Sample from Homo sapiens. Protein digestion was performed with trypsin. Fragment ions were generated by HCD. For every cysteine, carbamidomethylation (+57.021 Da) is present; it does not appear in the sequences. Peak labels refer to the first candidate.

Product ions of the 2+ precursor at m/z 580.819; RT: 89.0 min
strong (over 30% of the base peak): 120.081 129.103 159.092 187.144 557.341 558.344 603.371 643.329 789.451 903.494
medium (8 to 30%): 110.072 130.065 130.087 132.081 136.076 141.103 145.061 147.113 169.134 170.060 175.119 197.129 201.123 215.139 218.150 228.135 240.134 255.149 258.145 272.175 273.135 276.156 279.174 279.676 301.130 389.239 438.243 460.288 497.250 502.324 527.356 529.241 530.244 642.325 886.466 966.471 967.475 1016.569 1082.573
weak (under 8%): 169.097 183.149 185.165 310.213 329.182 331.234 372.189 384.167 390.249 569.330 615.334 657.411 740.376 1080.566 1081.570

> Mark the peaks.
129.10 [y1-H2O]; 130.09 [y1-NH3]; 145.06 [b1]; 147.11 [y1]; 159.09 [W immonium]; 240.13 [b2-H2O]; 258.15 [b2]; 276.16 [y2]; 372.19 [b3]; 389.24 [y3]; 502.32 [y4]; 603.37 [y5]; 789.45 [y6]; 886.47 [y7-NH3]; 903.49 [y7]; 1016.57 [y8]

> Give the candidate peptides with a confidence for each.
(carb)-TINWTLLEK
Probability correct: 0.99

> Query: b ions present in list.
b1, b2 and b3.

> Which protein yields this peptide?
Protein kinase C delta type (PRKCD, Q05655), residues 605 to 613.

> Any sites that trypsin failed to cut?
None were missed.